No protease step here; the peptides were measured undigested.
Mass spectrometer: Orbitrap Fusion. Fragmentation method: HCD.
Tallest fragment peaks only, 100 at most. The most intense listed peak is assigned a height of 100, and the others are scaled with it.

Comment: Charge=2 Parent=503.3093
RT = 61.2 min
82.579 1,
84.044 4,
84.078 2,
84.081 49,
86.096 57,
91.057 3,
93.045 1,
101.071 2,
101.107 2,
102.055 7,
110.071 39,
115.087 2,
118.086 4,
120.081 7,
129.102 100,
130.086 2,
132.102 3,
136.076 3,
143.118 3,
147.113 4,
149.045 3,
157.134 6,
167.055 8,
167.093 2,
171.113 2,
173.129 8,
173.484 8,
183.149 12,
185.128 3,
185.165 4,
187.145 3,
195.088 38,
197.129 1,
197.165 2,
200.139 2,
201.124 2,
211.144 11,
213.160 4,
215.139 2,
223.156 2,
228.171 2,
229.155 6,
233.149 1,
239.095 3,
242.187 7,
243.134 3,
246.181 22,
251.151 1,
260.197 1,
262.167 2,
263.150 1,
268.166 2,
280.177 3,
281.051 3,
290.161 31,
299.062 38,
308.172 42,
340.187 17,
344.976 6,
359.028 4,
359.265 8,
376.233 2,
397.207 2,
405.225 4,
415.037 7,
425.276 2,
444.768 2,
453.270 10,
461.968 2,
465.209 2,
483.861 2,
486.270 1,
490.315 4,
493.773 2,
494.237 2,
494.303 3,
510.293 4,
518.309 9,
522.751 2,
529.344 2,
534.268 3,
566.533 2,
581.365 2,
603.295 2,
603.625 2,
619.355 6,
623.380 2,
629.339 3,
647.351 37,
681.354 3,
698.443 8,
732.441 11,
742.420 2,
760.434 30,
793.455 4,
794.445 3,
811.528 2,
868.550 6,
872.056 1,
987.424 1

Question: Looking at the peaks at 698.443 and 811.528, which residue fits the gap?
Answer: Delta = 113.085; match: leucine or isoleucine (L/I) (residue mass 113.084).

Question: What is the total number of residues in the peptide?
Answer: Number of residues: 9.

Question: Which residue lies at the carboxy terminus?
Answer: V = valine.

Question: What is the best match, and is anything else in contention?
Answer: HGLPIEIKV (prob. 0.99)

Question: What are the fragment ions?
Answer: L/I immonium at 86.096, K-NH3 immonium at 84.081, b3 at 308.172, H immonium at 110.071, b2 at 195.088, b6 at 647.351, b3-H2O at 290.161, b7 at 760.434, y2 at 246.181, internal PIE at 340.187, internal LP-CO at 183.149, internal LP at 211.144, a7 at 732.441, internal LPIE at 453.270, b5 at 518.309, y6 at 698.443, y3 at 359.265, internal IK at 242.187, E immonium at 102.055, a6 at 619.355, y2-NH3 at 229.155, y8 at 868.550, y1 at 118.086, E-H2O immonium at 84.044, a5 at 490.315, b4 at 405.225, internal GL-CO at 143.118, prec-H2O^2 at 494.303, b6-H2O at 629.339, internal IE at 243.134, a3 at 280.177, internal IE-CO at 215.139, a2 at 167.093, internal GL at 171.113, K immonium at 101.107, y7 at 811.528, b7-H2O at 742.420, internal GLP at 268.166, y2-H2O at 228.171, internal PIEIK at 581.365, b8^2 at 444.768

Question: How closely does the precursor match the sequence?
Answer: That is an error of +2.2 ppm, since the calculated m/z is 503.3082.